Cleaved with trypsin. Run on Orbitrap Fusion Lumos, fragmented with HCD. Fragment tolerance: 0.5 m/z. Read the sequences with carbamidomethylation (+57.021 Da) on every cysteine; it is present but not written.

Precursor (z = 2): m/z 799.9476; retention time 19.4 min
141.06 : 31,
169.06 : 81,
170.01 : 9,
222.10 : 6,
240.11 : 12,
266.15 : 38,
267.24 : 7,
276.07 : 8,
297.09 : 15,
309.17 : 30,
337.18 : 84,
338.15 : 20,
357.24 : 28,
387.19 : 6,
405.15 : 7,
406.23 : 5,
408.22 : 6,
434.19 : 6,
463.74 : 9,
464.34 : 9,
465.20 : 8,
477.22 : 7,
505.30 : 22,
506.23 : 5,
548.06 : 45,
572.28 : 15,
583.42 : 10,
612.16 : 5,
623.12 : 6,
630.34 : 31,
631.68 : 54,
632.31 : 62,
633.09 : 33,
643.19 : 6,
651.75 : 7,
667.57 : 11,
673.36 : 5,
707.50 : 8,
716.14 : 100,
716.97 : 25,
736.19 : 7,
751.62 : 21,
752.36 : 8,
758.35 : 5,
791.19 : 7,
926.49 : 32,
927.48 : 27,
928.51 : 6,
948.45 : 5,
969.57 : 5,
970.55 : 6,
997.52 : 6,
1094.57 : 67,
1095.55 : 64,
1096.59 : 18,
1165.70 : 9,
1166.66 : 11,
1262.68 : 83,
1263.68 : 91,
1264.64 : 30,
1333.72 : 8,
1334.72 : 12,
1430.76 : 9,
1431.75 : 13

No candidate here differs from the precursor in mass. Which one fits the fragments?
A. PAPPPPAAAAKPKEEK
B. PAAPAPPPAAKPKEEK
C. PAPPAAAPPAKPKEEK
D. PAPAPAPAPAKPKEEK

(D)
Count of matched b and y ions: 12 for A, 18 for B, 21 for C and 25 for D.

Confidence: 0.99
Matched peaks: 141.06 is a2; 169.06 is b2; 266.15 is b3; 276.07 is y2; 309.17 is a4; 337.18 is b4; 387.19 is y3-H2O; 405.15 is y3; 434.19 is b5; 463.74 is y8 2+; 477.22 is a6; 505.30 is b6; 506.23 is b6 iso1; 548.06 is y10 2+; 583.42 is y11 2+; 630.34 is y5; 632.31 is y12 2+; 667.57 is y13 2+; 673.36 is b8; 716.14 is y14 2+; 751.62 is y15 2+; 752.36 is b9-H2O; 758.35 is y6; 926.49 is y8; 969.57 is b11; 997.52 is y9; 1094.57 is y10; 1165.70 is y11; 1166.66 is a13; 1262.68 is y12; 1333.72 is y13; 1430.76 is y14